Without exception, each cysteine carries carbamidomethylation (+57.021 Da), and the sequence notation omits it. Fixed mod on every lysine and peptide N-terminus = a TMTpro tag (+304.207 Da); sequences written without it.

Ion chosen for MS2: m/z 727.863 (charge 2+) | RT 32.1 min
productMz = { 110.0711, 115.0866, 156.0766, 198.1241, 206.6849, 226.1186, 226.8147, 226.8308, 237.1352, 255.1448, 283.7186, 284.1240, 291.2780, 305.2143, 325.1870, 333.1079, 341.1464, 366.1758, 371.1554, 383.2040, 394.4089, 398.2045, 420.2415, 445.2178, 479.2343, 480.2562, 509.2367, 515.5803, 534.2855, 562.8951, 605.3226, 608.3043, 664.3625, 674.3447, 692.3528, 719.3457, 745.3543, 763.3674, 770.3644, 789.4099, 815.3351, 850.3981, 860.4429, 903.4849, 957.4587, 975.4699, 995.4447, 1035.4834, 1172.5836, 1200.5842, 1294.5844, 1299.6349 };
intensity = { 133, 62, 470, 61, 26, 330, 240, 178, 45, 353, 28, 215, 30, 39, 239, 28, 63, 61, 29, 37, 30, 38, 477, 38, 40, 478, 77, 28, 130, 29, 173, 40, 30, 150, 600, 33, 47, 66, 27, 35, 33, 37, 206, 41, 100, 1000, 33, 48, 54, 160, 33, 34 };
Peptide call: N[Deamidated]NASPADPQVH
Reliability: 0.99
Close rivals: n/a
Mods: deamidation on N1
Molecular formula: C55[13C]7H96N16[15N]2O22
Backbone bonds with an ion: 10 of 10
Observed mass: 1453.711 Da
Order not shown by the fragments: none
Peak identities: 156.0766 y1 +H; 255.1448 y2 +V; 383.2040 y3 +Q; 480.2562 y4 +P; 763.3674 y7 +PAD; 850.3981 y8 +S; 1035.4834 y10 +NA; 420.2415 b1 +N[Deamidated]; 534.2855 b2 +N; 605.3226 b3 +A; 692.3528 b4 +S; 789.4099 b5 +P; 860.4429 b6 +A; 975.4699 b7 +D; 1200.5842 b9 +PQ; 237.1352 y2-H2O; 366.1758 y3-NH3; 509.2367 y10-H2O++; 674.3447 b4-H2O; 957.4587 b7-H2O; 664.3625 a4; 1172.5836 a9; 719.3457 parent-NH3++; 198.1241 PQ-CO internal; 226.1186 PQ internal; 284.1240 PAD internal; 325.1870 PQV internal; 341.1464 DPQ internal; 371.1554 SPAD internal; 608.3043 PADPQV internal; 110.0711 imm. H; 305.2143 cleaved tag

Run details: For digestion, trypsin was used. Note that the instrument was Orbitrap Fusion Lumos.